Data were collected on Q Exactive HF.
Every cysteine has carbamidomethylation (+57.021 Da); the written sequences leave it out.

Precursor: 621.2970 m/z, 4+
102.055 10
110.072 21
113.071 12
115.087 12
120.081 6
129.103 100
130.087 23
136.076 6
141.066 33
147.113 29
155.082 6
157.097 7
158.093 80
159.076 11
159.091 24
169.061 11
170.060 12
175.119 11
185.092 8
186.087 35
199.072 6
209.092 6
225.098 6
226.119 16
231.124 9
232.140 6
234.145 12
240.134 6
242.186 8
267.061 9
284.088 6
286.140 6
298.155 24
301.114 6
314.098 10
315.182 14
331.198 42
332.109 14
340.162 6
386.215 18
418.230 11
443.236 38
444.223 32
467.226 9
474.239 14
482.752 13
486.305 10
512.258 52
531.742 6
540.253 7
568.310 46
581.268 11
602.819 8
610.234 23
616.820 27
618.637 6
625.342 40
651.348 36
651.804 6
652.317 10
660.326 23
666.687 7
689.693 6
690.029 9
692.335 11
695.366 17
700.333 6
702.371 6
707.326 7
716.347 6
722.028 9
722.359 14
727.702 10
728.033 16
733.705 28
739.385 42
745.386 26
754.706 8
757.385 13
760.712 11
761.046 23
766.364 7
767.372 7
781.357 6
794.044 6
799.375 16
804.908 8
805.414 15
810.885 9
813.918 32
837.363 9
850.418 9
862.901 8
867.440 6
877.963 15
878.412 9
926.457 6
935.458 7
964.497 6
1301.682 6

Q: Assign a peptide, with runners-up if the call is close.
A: NADSEIKHSTPS(+79.97)PTRYSLSPSK (prob. 95%)

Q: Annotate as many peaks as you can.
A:
y1-H2O	129.103
a2	158.093
y10^2	568.310
y3	331.198
y12-H3PO4^2	651.348
b2	186.087
y15-H3PO4^2	813.918
y1	147.113
y14-H3PO4^2	745.386
y1-NH3	130.087
imm H	110.072
y16-H3PO4^2	877.963
int(DSE)	332.109
y2	234.145
b2-NH3	169.061
y4	418.230
int(DSE-H2O)	314.098
imm E	102.055
y12^3	467.226
y15^2	862.901
y11-H3PO4^2	602.819
y20^3	766.364
y3-H2O^2	157.097
b3	301.114
b3-NH3	284.088
y11^2	651.804
y12-H3PO4	1301.682
imm Y	136.076
y12^2	700.333
int(STP)	286.140

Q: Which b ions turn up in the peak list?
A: b2 and b3.

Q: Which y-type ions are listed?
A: y1, y2, y3, y4, y10, y11, y12, y15 and y20.